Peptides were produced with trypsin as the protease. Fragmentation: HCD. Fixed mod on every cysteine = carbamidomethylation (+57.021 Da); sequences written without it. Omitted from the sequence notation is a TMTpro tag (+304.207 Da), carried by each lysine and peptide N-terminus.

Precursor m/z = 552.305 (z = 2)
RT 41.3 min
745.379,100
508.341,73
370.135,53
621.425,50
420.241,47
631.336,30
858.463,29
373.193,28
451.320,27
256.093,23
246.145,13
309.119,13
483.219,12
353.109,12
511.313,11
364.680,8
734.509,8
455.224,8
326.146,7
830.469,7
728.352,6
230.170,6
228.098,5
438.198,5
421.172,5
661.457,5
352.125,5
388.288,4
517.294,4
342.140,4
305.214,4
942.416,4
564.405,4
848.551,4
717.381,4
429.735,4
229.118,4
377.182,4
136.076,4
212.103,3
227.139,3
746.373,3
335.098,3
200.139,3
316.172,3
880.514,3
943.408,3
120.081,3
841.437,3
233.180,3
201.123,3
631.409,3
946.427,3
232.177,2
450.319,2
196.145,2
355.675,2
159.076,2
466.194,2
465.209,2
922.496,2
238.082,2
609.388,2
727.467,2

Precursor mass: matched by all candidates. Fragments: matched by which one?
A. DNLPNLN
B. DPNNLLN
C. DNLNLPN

DPNNLLN, labeled B. Series b and y, matched ions: 3 for A, 6 for B and 1 for C.

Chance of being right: 95%
Assigned peaks: y2 (246.145); b1 (420.241); b2 (517.294); b3 (631.336); b4 (745.379); b5 (858.463); y2-NH3 (229.118); b4-NH3 (728.352); b5-NH3 (841.437); a4 (717.381); a5 (830.469); internal-PNN (326.146); tag ion (305.214)